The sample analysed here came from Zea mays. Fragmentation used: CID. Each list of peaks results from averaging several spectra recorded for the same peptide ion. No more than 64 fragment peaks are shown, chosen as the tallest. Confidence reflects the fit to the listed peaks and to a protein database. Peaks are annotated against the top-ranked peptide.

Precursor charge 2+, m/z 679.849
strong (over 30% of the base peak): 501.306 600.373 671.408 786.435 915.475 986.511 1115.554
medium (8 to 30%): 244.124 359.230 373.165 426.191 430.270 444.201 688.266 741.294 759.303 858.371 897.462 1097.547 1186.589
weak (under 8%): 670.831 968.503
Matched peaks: b3 244.124, y3 359.230, b4 373.165, b5-H2O 426.191, y4 430.270, b5 444.201, y5 501.306, y6 600.373, prec-H2O++ 670.831, y7 671.408, b7 688.266, b8-H2O 741.294, b8 759.303, y8 786.435, b9 858.371, y9-H2O 897.462, y9 915.475, y10-H2O 968.503, y10 986.511, y11-H2O 1097.547, y11 1115.554, y12 1186.589
First choice: TAAEAEDAVAAALR (near certain, 99%)
Modifications: none
Theoretical neutral mass: 1357.6838 Da
Explained intensity: 100%
Residues the ladder does not order: T1-A2, A12-R14